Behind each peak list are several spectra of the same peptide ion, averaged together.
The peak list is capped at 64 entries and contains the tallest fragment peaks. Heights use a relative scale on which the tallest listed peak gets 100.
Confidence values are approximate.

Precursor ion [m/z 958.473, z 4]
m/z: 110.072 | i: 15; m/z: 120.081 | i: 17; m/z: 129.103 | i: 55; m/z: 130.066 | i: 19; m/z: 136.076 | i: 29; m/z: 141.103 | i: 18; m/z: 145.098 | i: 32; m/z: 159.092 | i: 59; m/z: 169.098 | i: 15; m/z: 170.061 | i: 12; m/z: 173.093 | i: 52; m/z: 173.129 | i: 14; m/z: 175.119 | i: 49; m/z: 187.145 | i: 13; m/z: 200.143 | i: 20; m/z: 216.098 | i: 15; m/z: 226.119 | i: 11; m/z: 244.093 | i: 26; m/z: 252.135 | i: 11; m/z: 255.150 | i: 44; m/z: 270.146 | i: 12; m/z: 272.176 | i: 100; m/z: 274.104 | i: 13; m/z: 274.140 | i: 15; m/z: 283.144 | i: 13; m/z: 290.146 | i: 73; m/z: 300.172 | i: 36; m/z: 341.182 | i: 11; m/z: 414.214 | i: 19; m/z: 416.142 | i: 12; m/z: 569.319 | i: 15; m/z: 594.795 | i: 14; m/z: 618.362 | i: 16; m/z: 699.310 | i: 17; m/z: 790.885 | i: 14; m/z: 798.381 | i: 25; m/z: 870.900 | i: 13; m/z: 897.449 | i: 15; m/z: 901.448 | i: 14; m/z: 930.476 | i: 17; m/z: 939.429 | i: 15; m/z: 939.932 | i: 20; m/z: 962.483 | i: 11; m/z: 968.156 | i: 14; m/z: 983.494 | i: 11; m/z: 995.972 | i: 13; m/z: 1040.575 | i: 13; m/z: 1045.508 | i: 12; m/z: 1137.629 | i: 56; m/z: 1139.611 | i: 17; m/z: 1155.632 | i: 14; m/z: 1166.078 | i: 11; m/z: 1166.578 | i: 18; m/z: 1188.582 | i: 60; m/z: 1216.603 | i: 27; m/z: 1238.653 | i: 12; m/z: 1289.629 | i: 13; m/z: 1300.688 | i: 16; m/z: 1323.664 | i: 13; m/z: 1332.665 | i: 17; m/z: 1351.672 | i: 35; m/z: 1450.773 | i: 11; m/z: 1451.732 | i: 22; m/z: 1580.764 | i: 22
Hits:
- WLNEGDTISIGNVTLQVLHC[Carbamidomethyl]PGHTPGHVVFFDDR (almost certain)
Elemental formula: C171H256N48O51S | Monoisotopic mass: 3829.8635 Da | Bonds covered: 18 of 33 | Protein match: Hydroxyacylglutathione hydrolase GloC (gloC, P75849) | Location: 110-143 | Protein's organism: Escherichia coli | Order taken from the database: W1-L2, E4-I8, S9-I10, G11-V13, L15-Q16, P21-H23, P25-H27, F30-D32
Annotation: 175.119 y1 | 290.146 y2 | 699.310 y5 | 798.381 y6 | 897.449 y7 | 1188.582 y10 | 594.795 y10++ | 1289.629 y11 | 1580.764 y14 | 790.885 y14++ | 870.900 y15++ | 939.429 y16++ | 995.972 y17++ | 1045.508 y18++ | 1166.078 y20++ | 1216.603 y21++ | 1351.672 y24++ | 901.448 y24+++ | 1451.732 y26++ | 968.156 y26+++ | 300.172 b2 | 414.214 b3 | 272.176 a2 | 216.098 int(NE-CO) | 244.093 int(NE) | 274.104 int(GDT) | 416.142 int(NEGD) | 110.072 imm(H) | 120.081 imm(F) | 159.092 imm(W) | 939.932 y16++ M+1 | 1166.578 y20++ M+1

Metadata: The sample was obtained from Escherichia coli. Fragmentation was carried out by HCD.